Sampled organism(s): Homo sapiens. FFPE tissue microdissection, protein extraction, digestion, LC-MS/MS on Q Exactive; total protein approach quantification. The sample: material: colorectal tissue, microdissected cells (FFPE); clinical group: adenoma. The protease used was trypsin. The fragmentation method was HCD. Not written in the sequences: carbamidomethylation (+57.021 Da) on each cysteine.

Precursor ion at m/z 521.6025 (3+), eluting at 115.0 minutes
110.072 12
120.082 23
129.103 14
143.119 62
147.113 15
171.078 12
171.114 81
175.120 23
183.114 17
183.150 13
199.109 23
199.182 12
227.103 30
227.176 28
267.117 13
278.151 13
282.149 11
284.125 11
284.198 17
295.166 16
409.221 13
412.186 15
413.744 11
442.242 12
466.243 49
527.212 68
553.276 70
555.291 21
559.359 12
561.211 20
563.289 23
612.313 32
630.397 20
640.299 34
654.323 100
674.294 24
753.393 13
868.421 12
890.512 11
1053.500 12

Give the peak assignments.
y1 +R (175.120); y3 +FS (409.221); y4 +G (466.243); y5 +S (553.276); y6 +T (654.323); y7 +V (753.393); y8 +D (868.421); y10 +GQ (1053.500); y12++ +PE (640.299); b2 +AV (171.114); b3 +L (284.198); a2 (143.119); internal PE-CO (199.109); internal PE (227.103); internal PEG (284.125); internal PEGQ (412.186); internal PEGQD (527.212); immonium F (120.082)

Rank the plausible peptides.
AVLPEGQDVTSGFSR
How sure: 99%
Apparently also in the isolation window: REDCLPYAATVLR, charge 3, m/z 521.94; its peaks: y5 (559.359); b4 (561.211); y6 (630.397); b5 (674.294); y8 (890.512)